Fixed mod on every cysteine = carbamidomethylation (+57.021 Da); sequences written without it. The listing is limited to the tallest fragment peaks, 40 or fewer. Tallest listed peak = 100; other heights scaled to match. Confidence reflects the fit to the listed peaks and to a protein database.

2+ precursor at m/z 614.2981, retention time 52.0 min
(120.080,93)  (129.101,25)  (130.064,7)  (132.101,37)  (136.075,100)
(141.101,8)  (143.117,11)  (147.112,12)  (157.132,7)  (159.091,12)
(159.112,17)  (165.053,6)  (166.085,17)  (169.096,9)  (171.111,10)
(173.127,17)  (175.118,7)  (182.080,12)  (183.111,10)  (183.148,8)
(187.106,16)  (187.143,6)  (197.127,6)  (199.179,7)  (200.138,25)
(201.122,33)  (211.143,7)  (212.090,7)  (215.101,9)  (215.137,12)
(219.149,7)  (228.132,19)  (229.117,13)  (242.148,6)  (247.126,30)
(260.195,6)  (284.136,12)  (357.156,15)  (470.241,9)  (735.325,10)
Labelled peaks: 120.080 immonium F, 132.101 y1, 136.075 immonium Y, 187.106 internal VD-CO, 187.143 internal LT-CO, 197.127 internal LT-H2O, 200.138 a2, 215.101 internal VD, 215.137 internal LT, 228.132 b2, 229.117 y2-H2O, 247.126 y2, 735.325 b7
Putative peptide: NLTDYGAFVDL (confidence 30%); alternatively NITDYGAFVDL (confidence 30%)
The sequence fits with Ile and with Leu.
Precursor neutral mass: 1226.582 Da

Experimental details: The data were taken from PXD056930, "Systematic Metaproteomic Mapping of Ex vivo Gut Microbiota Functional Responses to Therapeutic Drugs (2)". Experimental condition: organism: human gut metagenome; material: feces (ex vivo cultured gut microbiota). Proteins were proteolysed with trypsin. Measured on Orbitrap Exploris 480 (HCD).